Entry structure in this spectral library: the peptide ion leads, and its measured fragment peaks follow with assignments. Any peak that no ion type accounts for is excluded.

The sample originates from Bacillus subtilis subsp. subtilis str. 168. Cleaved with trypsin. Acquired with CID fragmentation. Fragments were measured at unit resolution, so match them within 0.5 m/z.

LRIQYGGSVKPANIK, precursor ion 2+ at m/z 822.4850
BEGIN PEAKS
(374.33, 5) <y3>
(524.45, 11) <y5-H2O>
(542.34, 52) <y5>
(600.68, 10) <b11 2+>
(653.48, 6) <y6-NH3>
(670.49, 13) <y6>
(674.47, 14) <b5>
(687.93, 6) <y13 2+>
(692.88, 14) <b13 2+>
(749.68, 21) <b14 2+>
(788.49, 7) <b7>
(813.92, 33) <precursor-H2O 2+>
(857.67, 6) <b8-H2O>
(970.66, 9) <y10>
(974.58, 45) <b9>
(975.71, 14) <b9 isotope>
(1102.72, 100) <b10>
(1103.81, 55) <b10 isotope>
END PEAKS
Probability: 99%

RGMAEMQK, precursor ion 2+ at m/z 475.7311
BEGIN PEAKS
(147.15, 9) <y1>
(258.16, 12) <y2-NH3>
(275.14, 6) <y2>
(317.16, 6) <a3>
(406.22, 29) <y3>
(407.17, 5) <y3 isotope>
(416.30, 13) <b4>
(466.50, 40) <precursor-H2O 2+>
(545.28, 100) <b5>
(546.24, 22) <b5 isotope>
(648.33, 9) <a6>
(676.30, 75) <b6>
(677.30, 19) <b6 isotope>
(737.42, 3) <y6>
(794.43, 6) <y7>
(804.38, 76) <b7>
(805.37, 33) <b7 isotope>
END PEAKS
Probability: 99%

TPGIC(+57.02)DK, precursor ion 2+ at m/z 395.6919
BEGIN PEAKS
(171.11, 8) <a2>
(199.03, 9) <b2>
(345.19, 100) <y6 2+>
(351.32, 2) <b4-H2O>
(352.18, 3) <b4-NH3>
(369.11, 4) <b4>
(386.71, 37) <precursor-H2O 2+>
(422.12, 9) <y3>
(535.33, 4) <y4>
(592.27, 46) <y5>
(593.33, 6) <y5 isotope>
(644.28, 5) <b6>
(689.34, 8) <y6>
(690.42, 2) <y6 isotope>
END PEAKS
Probability: 99%

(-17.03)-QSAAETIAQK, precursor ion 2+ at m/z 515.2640
BEGIN PEAKS
(258.13, 3) <y2-NH3>
(270.07, 3) <b3>
(275.17, 4) <y2>
(313.16, 4) <a4>
(341.07, 23) <b4>
(346.14, 16) <y3>
(459.26, 11) <y4>
(470.13, 28) <b5>
(471.02, 3) <b5 isotope>
(506.20, 100) <precursor-H2O 2+>
(553.23, 5) <b6-H2O>
(560.32, 54) <y5>
(571.13, 10) <b6>
(572.11, 3) <b6 isotope>
(666.20, 23) <b7-H2O>
(684.20, 11) <b7>
(689.39, 27) <y6>
(755.39, 15) <b8>
(760.45, 3) <y7>
(883.47, 4) <b9>
END PEAKS
Probability: 99%

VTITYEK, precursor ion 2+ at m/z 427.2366
BEGIN PEAKS
(173.06, 10) <a2>
(201.12, 20) <b2>
(296.16, 8) <b3-H2O>
(327.19, 3) <y5 2+>
(415.21, 4) <b4>
(416.32, 1) <b4 isotope>
(418.31, 100) <precursor-H2O 2+>
(439.34, 4) <y3>
(540.31, 21) <y4>
(541.20, 1) <y4 isotope>
(653.40, 99) <y5>
(654.49, 3) <y5 isotope>
(754.49, 15) <y6>
(755.35, 1) <y6 isotope>
END PEAKS
Probability: 95%